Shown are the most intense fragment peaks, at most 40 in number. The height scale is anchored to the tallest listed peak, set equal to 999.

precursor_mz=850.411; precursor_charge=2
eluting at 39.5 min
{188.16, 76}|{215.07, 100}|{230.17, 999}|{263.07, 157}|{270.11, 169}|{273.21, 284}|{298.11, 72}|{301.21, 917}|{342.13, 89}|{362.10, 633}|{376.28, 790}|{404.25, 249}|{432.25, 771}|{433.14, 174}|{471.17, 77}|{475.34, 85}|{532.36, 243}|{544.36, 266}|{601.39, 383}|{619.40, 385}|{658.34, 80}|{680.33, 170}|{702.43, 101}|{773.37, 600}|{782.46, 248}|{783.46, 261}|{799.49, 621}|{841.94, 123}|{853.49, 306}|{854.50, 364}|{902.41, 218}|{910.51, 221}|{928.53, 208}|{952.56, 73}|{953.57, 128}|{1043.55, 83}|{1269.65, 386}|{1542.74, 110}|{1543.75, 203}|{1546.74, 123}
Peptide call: (+42.01)-GDM(+15.99)ANNSVAYSGVK(+229.16)
Est. probability: 99%
Modifications: acetylation on the N-terminus, oxidation on M3 and a TMT 6/10/11-plex tag on K14 | Elemental formula: C68[13C]4H115N18[15N]O26S | Calculated mass: 1698.8086 Da | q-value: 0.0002 | Precursor neutral mass: 1698.807 Da | Order taken from the database: G1-D2, N5-S7
Fragment ions: 215.07 -> b2 | 230.17 -> tag ion | 298.11 -> b3-CH4SO | 362.10 -> b3 | 376.28 -> y1 | 433.14 -> b4 | 475.34 -> y2 | 532.36 -> y3 | 601.39 -> y4-H2O | 619.40 -> y4 | 782.46 -> y5 | 853.49 -> y6 | 952.56 -> y7
Likely co-fragmented peptide: (+229.16)-AMPEDEPTGPAK(+229.16), charge 2, m/z 850.95; its peaks: 432.25 -> b2 | 544.36 -> y3 | 658.34 -> b4 | 702.43 -> y5 | 773.37 -> b5 | 799.49 -> y6 | 902.41 -> b6 | 928.53 -> y7 | 1043.55 -> y8 | 1269.65 -> y10

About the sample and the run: Species in the dataset: Homo sapiens and Mus musculus. Experimental condition: method: TMT isobaric labelling, high pH reversed-phase fractionation, nanoLC-MS/MS DDA; fraction: fraction 7. The proteins were cleaved with trypsin. Acquired with HCD fragmentation.